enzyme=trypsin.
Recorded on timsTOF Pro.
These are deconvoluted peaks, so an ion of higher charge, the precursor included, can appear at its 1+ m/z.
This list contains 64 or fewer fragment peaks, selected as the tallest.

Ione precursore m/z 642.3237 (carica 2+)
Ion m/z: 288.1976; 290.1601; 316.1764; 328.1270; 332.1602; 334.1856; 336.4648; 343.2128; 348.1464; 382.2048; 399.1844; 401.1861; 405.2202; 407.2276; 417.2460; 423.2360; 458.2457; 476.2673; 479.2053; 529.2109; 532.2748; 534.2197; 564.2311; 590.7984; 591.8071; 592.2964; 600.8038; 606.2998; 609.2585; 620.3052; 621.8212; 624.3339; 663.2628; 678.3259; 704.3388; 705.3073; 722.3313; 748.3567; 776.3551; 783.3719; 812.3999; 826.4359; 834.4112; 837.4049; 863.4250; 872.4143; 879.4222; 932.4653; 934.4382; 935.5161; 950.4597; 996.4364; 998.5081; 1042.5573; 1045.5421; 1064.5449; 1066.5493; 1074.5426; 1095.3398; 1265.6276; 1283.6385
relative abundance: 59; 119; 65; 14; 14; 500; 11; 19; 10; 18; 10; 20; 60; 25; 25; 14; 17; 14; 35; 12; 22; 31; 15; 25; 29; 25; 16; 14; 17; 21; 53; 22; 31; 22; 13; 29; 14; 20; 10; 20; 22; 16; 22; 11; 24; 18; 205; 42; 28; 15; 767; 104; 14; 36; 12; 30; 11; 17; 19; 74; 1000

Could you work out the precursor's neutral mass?
Take the m/z, subtract 1.00728, multiply what remains by 2, and you get 1282.633 Da.

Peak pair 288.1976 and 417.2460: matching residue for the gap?
The gap amounts to 129.0484; the matching residue is glutamate (E) at residue mass 129.0426.

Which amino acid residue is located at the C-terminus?
Arginine (R).

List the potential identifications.
* T(-18.01)HLAPYSDELR - 90%

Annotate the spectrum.
1283.6385	parent
950.4597	y8
334.1856	b3
879.4222	y7
996.4364	b9
316.1764	b3-H2O
405.2202	b4
288.1976	y2
932.4653	y8-H2O
705.3073	int. PYSDEL
591.8071	y10-H2O++
592.2964	y10-NH3++
417.2460	y3
532.2748	y4
600.8038	y10++
332.1602	int. APY
1045.5421	y9-H2O

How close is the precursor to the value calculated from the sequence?
Calculated m/z 642.3226 implies an error of +1.7 ppm.

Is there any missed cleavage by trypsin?
None.

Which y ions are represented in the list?
y2, y3, y4, y7, y8 and y10.

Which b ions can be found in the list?
b3, b4 and b9.